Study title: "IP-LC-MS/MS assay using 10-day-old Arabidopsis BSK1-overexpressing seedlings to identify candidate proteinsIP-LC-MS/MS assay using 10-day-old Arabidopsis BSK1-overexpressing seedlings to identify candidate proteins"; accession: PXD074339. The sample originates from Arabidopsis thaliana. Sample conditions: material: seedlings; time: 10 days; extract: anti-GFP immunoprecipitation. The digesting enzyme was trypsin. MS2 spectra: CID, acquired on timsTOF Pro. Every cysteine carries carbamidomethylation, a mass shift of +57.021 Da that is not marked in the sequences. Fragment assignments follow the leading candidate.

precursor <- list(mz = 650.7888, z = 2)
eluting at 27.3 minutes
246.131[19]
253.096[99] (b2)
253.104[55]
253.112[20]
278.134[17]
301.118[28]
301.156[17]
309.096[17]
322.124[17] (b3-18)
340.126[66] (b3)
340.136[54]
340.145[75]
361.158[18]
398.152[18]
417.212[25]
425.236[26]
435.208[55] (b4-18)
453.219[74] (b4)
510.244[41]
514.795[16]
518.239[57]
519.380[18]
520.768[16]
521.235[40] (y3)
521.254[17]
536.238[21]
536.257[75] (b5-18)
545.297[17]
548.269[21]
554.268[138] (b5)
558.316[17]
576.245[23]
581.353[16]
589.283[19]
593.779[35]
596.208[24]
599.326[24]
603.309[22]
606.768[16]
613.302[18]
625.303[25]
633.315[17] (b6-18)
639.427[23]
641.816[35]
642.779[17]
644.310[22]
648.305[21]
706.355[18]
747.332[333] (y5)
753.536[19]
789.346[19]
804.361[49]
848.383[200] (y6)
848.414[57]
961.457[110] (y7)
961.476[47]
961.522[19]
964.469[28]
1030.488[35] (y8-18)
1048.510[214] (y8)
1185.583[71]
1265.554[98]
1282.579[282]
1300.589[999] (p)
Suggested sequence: DHSLTPECWR - 99%
Modifications: only the fixed ones
Chemical formula: C55H81N17O18S
Intensity explained: 60%